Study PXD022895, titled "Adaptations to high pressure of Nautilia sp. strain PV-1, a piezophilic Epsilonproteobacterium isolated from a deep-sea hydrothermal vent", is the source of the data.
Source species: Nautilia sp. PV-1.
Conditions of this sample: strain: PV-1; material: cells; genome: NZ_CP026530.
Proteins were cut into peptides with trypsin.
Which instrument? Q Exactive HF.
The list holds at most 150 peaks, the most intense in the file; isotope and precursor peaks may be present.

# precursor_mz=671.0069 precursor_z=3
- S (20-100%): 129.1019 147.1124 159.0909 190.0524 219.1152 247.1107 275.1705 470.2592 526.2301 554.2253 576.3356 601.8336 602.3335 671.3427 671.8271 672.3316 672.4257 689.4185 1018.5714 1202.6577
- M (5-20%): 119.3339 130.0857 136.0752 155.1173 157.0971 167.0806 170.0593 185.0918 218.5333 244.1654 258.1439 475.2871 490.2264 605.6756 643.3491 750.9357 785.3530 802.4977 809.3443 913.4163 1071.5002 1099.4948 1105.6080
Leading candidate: M[Oxidation]VSGYPGTPSSEILTTVQK
Probability: 99%
Alternative assignments: none found
Mods: oxidation on M1
Precursor mass error: +0.5 ppm
Share of listed intensity explained: 62%
From protein: Indolepyruvate oxidoreductase subunit IorA (NAMH_0992, B9L9T4)
Location: 22-40
Stretches of unproven order: M1-V2, S3-Y5, P6-T8, S11-E12, T16-V17
Annotation:
  129.1019 y1-H2O+
  130.0857 y1-NH3+
  136.0752 Y immonium
  147.1124 y1+
  157.0971 internal PS-CO
  167.0806 internal PS-H2O
  185.0918 internal PS
  219.1152 a2+
  247.1107 b2+
  258.1439 y2-NH3+
  275.1705 y2+
  475.2871 y4+
  490.2264 b5-CH4SO+
  526.2301 a5+
  554.2253 b5+
  576.3356 y5+
  601.8336 y11++
  602.3335 y11++ iso1
  643.3491 y12-H2O++
  689.4185 y6+
  802.4977 y7+
  809.3443 b8+
  1018.5714 y9+
  1105.6080 y10+
  1202.6577 y11+